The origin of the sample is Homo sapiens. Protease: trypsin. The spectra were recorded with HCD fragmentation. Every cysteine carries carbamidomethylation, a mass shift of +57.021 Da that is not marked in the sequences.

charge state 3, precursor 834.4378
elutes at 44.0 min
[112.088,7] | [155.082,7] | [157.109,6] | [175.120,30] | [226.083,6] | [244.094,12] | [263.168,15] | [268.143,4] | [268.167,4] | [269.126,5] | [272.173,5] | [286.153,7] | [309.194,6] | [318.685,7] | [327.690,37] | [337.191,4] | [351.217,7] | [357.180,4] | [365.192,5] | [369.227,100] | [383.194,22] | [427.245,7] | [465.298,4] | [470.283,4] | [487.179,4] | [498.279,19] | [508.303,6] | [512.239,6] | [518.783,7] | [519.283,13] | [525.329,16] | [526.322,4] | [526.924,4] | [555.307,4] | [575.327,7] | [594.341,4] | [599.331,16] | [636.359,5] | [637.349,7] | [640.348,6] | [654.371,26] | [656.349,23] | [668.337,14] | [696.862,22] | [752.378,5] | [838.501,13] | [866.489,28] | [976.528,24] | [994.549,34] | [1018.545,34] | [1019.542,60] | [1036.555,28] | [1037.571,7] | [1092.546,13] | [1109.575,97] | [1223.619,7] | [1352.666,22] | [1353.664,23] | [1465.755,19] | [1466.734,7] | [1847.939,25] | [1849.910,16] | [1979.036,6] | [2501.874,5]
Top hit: RAAQATGPLQDNELPGLDERPPR (very strong)
Theoretical neutral mass: 2500.2782 Da; Error: +5.3 ppm; Share of listed intensity explained: 88%; Bond coverage: 15 of 22; Species: Homo sapiens; Precursor neutral mass: 2500.292 Da; Residues the ladder does not order: R1-Q4, P8-L9, P15-D18
Annotation: imm. R-NH3 (112.088), internal GP (155.082), y1-H2O (157.109), y1 (175.120), internal QD (244.094), y4++ (263.168), internal ER-H2O (268.143), internal GPL (268.167), y2 (272.173), internal ER (286.153), y5-H2O++ (318.685), y5++ (327.690), y3-H2O (351.217), internal LQD (357.180), y3 (369.227), internal PGLD (383.194), b4 (427.245), a5 (470.283), internal QDNE (487.179), b5 (498.279), y4-NH3 (508.303), internal PGLDE (512.239), y9++ (518.783), y4 (525.329), y10++ (575.327), b6 (599.331), y5-H2O (636.359), y5-NH3 (637.349), y5 (654.371), b7 (656.349), internal PGLDER (668.337), y12++ (696.862), y6-NH3 (752.378), b9 (866.489), b10-H2O (976.528), b10 (994.549), y9-H2O (1018.545), y9-NH3 (1019.542), y9 (1036.555), b11-NH3 (1092.546), b11 (1109.575), b12 (1223.619), b13 (1352.666), b13 M+1 (1353.664), b14 (1465.755), b18 (1847.939)